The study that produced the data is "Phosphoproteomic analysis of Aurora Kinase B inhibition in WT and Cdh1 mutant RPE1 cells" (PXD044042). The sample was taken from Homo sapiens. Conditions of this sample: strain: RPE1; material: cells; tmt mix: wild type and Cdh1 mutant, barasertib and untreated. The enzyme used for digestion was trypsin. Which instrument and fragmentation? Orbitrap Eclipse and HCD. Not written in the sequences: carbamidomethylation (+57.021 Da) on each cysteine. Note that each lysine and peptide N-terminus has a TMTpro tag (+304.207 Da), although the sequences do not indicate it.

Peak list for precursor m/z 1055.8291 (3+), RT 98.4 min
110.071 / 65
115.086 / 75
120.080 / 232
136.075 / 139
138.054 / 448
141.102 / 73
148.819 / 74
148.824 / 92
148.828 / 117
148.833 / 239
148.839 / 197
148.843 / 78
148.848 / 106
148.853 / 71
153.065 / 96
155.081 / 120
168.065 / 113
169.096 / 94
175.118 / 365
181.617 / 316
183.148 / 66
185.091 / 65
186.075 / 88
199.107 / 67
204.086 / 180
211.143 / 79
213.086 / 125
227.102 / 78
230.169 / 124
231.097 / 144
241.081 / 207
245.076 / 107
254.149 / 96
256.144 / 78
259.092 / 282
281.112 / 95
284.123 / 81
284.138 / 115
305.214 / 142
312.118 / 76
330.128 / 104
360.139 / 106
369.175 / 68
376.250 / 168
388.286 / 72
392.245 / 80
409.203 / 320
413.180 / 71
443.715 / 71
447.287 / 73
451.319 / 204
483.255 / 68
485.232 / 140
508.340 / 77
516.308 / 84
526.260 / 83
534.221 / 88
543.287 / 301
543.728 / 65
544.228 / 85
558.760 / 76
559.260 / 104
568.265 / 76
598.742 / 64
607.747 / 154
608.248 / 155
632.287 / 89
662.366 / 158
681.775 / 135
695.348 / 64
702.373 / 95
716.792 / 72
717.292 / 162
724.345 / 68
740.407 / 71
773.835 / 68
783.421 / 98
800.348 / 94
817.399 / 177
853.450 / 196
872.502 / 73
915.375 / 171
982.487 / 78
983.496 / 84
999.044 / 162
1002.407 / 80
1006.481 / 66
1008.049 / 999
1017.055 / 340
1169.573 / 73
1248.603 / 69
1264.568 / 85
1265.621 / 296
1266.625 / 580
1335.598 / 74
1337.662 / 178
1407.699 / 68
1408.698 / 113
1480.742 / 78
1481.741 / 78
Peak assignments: 175.118: y1; 543.287: y5; 853.450: y9; 982.487: y10; 1265.621: y12; 1407.699: y14; 376.250: b1; 447.287: b2; 800.348: b5; 915.375: b6; 1002.407: b7; 526.260: y5-NH3; 1248.603: y12-NH3; 695.348: y14-H2O^2; 516.308: b3-H3PO4; 702.373: b5-H3PO4; 817.399: b6-H3PO4; 305.214: cleaved tag; 983.496: y10 iso1; 1408.698: y14 iso1
Suggested sequence: AAS(ph)GEDSTEEALAAAAAPWEGGPVPGVDR
How sure: highly likely, 90%
PTMs: phosphorylation on S3
Elemental formula: C126[13C]7H207N34[15N]2O51P
Monoisotopic mass: 3164.4624 Da
Precursor error: +1.0 ppm
Matched intensity: 21%
Bonds covered: 11 of 28
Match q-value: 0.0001
Protein match: WASH complex subunit 2A (WASHC2A, Q641Q2)
Protein positions: 1085-1113
Taxon: Homo sapiens
Measured neutral mass: 3164.465 Da
Order not fixed by the main ion series: S3-E5, T8-A15, P18-W19, G21-V24, P25-D28